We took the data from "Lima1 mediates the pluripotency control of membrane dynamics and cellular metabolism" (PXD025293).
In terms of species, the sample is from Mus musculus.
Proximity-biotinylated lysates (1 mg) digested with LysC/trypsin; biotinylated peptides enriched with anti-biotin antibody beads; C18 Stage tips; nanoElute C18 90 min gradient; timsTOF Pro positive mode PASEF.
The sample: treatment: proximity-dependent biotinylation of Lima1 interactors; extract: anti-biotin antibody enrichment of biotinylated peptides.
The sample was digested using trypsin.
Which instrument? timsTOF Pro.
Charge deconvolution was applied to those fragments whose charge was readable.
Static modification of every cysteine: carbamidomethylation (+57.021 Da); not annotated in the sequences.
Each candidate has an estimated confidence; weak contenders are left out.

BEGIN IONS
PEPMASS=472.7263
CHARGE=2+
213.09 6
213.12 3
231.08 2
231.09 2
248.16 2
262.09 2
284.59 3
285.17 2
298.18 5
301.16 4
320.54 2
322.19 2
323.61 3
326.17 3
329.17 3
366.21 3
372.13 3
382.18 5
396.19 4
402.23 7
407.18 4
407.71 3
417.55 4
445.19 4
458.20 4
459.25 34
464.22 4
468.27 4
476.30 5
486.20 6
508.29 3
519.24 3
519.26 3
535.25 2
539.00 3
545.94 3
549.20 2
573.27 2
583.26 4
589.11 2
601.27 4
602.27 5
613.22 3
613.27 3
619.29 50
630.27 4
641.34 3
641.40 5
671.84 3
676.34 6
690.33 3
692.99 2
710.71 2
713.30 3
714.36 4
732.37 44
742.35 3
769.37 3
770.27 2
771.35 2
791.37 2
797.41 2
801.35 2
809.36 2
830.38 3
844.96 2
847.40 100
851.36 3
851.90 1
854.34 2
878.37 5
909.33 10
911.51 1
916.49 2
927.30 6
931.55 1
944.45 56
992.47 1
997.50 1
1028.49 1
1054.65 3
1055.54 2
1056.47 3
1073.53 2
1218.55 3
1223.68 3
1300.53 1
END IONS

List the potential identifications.
PDICGPGTK (confidence 99%)

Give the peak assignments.
213.09	b2
248.16	y2
298.18	a3
326.17	b3
402.23	y4
459.25	y5
486.20	b4
601.27	y6-H2O
619.29	y6
714.36	y7-H2O
732.37	y7
847.40	y8
944.45	p